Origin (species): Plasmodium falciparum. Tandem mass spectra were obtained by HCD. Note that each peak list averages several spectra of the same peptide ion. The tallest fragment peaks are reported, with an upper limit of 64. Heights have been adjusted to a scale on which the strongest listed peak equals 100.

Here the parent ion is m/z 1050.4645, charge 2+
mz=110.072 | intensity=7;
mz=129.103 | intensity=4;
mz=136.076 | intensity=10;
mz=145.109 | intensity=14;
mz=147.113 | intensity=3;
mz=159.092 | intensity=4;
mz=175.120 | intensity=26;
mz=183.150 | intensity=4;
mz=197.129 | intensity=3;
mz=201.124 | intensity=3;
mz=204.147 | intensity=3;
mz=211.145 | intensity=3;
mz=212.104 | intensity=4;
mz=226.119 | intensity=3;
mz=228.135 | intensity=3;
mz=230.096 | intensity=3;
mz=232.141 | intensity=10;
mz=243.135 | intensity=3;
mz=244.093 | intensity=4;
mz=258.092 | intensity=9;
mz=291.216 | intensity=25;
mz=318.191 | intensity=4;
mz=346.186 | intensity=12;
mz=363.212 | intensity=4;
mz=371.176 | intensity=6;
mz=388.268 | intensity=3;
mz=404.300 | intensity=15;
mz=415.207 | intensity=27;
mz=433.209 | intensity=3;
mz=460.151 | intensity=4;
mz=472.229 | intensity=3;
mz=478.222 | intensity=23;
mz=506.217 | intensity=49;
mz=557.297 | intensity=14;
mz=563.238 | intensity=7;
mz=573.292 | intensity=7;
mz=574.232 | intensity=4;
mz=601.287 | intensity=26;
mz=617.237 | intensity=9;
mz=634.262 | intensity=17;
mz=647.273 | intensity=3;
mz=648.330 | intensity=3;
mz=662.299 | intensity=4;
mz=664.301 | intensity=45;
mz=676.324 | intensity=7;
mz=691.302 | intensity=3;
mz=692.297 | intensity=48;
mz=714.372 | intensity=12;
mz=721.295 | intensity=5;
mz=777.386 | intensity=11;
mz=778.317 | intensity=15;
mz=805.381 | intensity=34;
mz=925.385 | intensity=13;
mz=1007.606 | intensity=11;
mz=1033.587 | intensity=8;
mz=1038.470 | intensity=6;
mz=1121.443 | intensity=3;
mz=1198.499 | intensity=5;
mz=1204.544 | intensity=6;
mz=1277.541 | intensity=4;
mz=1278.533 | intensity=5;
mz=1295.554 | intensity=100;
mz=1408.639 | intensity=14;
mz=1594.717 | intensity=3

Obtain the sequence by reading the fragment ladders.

The neutral mass of the precursor (m/z 1050.4645, 2+) is 2098.914 Da.

We read the y series from the C-terminus, starting from water plus a proton (19.018):
y1 175.120: +156.102 = R
y(n) 634.262: +459.142 = a gap, left open
y(n) 721.295: +87.033 = S
y(n) 778.317: +57.022 = G
y(n) 925.385: +147.068 = F
y(n) 1038.470: +113.085 = L/I
y(n) 1198.499: +160.029 = maybe C + G; order not shown
y(n) 1295.554: +97.055 = P
y(n) 1408.639: +113.085 = L/I
y(n) 1594.717: +186.078 = W
From the last y ion to the whole peptide (MH+): 505.20 = a gap, left open

Take a proton (1.007) as the start and read the b series from the N-terminus:
b1 232.141: +231.134 = S with the terminal +144.10
b2 346.186: +114.045 = N
b(n) 506.217: +160.031 = maybe C + G; order not shown
b(n) 692.297: +186.080 = W
b(n) 805.381: +113.084 = L/I

Putting the steps together: [+144.1021]-SN[gap 160.031]WLP[gap 160.029]LFGS[gap 459.142]R. This is not a full sequence. Read L as L or I.

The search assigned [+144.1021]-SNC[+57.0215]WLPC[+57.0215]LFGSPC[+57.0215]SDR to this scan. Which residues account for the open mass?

160.031 = C[+57.0215] (calculated 160.031)
160.029 = C[+57.0215] (calculated 160.031)
459.142 = PC[+57.0215]SD (calculated 459.142)
Total: 2098.914 Da calculated, 2098.914 Da from the precursor.

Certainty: 0.99
Marked peaks: y11 = 1295.55 | b3 = 506.22 | b4 = 692.30 | a4 = 664.30 | b5 = 805.38 | y1 = 175.12 | a3 = 478.22 | y5 = 634.26 | y7 = 778.32 | y12 = 1408.64 | cleaved tag = 145.11 | y8 = 925.39 | b2 = 346.19 | a5 = 777.39 | b1 = 232.14 | int(PC[+57.0215]) = 258.09 | y5-NH3 = 617.24 | y9 = 1038.47 | int(LPC[+57.0215]) = 371.18 | y10 = 1198.50 | y11-NH3 = 1278.53 | y6 = 721.30 | int(LP-CO) = 183.15 | a2 = 318.19 | int(PC[+57.0215]LFGS) = 662.30 | imm(W) = 159.09 | int(PC[+57.0215]SD) = 460.15 | y11-H2O = 1277.54 | a1 = 204.15 | y13 = 1594.72 | int(LP) = 211.15 | int(PC[+57.0215]-CO) = 230.10